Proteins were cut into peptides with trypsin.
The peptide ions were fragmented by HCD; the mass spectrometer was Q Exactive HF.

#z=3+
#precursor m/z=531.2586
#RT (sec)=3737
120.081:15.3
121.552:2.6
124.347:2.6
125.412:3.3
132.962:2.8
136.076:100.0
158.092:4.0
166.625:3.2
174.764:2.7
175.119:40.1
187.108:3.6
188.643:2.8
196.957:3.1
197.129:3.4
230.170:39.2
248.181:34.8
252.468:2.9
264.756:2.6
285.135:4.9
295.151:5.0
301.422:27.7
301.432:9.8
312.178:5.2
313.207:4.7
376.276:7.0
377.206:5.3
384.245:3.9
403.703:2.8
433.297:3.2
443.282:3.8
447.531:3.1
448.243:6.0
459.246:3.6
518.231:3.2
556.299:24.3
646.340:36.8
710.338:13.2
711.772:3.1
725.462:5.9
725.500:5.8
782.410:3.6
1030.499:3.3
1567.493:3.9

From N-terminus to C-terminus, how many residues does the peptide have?
The peptide is 10 residues long.

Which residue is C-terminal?
R, arginine.

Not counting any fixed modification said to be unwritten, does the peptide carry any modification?
Yes, the peptide is modified: a TMT 6/10/11-plex tag on the N-terminus and oxidation on M1.

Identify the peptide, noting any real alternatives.
1. (tmt)-M(ox)AFDYYPFHR, 99%

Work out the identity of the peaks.
120.081 → immonium F
136.076 → immonium Y
158.092 → y1-NH3
175.119 → y1
230.170 → cleaved tag
285.135 → int. FH
295.151 → y2-NH3
312.178 → y2
377.206 → b1
384.245 → b2-CH4SO
448.243 → b2
459.246 → y3
556.299 → y4
646.340 → b4-CH4SO
710.338 → b4

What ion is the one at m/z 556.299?
The ion at m/z 556.299 is y4, corresponding to the last 4 residues (PFHR), charge 1+.